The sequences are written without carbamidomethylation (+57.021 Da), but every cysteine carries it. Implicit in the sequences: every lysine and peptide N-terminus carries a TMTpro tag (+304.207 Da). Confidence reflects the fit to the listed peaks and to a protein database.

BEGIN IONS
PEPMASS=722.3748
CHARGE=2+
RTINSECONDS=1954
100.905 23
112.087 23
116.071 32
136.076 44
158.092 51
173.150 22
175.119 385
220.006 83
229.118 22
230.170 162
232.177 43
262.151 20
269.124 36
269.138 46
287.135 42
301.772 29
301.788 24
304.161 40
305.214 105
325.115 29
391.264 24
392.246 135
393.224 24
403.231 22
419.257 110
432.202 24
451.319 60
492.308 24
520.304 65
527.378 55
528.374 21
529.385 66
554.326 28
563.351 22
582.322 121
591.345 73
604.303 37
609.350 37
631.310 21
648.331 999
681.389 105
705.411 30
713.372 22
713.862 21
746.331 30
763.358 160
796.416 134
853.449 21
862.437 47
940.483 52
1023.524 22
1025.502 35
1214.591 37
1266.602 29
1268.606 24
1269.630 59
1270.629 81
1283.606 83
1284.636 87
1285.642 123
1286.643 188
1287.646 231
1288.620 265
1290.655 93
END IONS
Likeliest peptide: NYVN[Deamidated]GSTVER
Estimated probability: 0.99
Elemental formula: C55[13C]7H99N15[15N]2O22 | Cleavages seen: 7 of 9 | Neutral mass: 1442.735 Da
Annotated peaks:
y6+: 648.331
y1+: 175.119
y7+: 763.358
b4+: 796.416
b2+: 582.322
b1+: 419.257
b3+: 681.389
whole tag: 305.214
b9+ isotope: 1270.629
b9+: 1269.630
y1-NH3+: 158.092
immonium Y: 136.076
y2-NH3+: 287.135
y2+: 304.161
y9+: 1025.502
y7-NH3+: 746.331
a2+: 554.326
a1+: 391.264
immonium R-NH3: 112.087
y3+: 403.231
int. VE: 229.118
precursor-H2O++: 713.372
y6-NH3+: 631.310
precursor-NH3++: 713.862

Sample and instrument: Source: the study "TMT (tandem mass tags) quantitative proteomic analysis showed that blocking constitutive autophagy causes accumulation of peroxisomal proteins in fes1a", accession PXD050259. Species of origin: Arabidopsis thaliana. The sample: material: seedlings; medium: MS solid medium. Proteins were cut into peptides with trypsin. Run on Q Exactive HF, fragmented with HCD.